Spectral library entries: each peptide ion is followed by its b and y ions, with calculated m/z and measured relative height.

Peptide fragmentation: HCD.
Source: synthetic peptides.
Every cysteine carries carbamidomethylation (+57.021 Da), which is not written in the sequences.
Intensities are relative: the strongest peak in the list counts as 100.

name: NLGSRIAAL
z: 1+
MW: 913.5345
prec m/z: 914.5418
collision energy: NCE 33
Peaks
203.139, 5 <y2>; 228.134, 33 <b2>; 285.156, 12 <b3>; 372.188, 15 <b4>; 528.289, 100 <b5>; 641.373, 17 <b6>;
687.415, 13 <y7>; 712.410, 21 <b7>; 783.447, 59 <b8>; 800.499, 10 <y8>
$$$$

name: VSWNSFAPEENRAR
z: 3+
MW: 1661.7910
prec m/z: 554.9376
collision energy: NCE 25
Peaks
175.119, 1 <y1>; 187.108, 19 <b2>; 258.654, 2 <y4^2>; 323.175, 1 <y5^2>; 373.187, 1 <b3>; 436.223, 10 <y7^2>;
471.741, 19 <y8^2>; 487.230, 44 <b4>; 545.275, 39 <y9^2>; 574.262, 1 <b5>; 588.791, 72 <y10^2>; 645.813, 100 <y11^2>;
738.853, 75 <y12^2>; 782.369, 65 <y13^2>
$$$$

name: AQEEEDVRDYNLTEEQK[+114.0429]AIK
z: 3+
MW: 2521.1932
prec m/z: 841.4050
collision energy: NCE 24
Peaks
147.113, 8 <y1>; 200.103, 41 <b2>; 260.197, 5 <y2>; 329.146, 10 <b3>; 331.234, 6 <y3>; 458.188, 5 <b4>;
530.785, 3 <y8^2>; 573.372, 4 <y4>; 587.327, 4 <y9^2>; 675.284, 14 <b11^2>; 701.430, 5 <y5>; 702.258, 4 <b6>;
725.880, 3 <y11^2>; 731.826, 12 <b12^2>; 782.350, 3 <b13^2>; 861.444, 6 <y13^2>; 910.979, 12 <y14^2>; 959.516, 25 <y7>;
968.492, 14 <y15^2>; 1033.013, 17 <y16^2>; 1060.563, 28 <y8>; 1097.535, 27 <y17^2>; 1162.056, 100 <y18^2>; 1173.647, 5 <y9>;
1188.551, 5 <b19^2>; 1235.517, 4 <b10>; 1287.690, 4 <y10>; 1349.560, 6 <b11>; 1462.645, 5 <b12>
$$$$

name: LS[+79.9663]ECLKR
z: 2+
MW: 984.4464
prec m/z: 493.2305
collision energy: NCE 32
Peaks
175.119, 100 <y1>; 288.668, 49 <y4^2>; 303.214, 40 <y2>; 353.189, 15 <y5^2>; 416.298, 61 <y3>; 576.329, 99 <y4>;
705.371, 27 <y5>
$$$$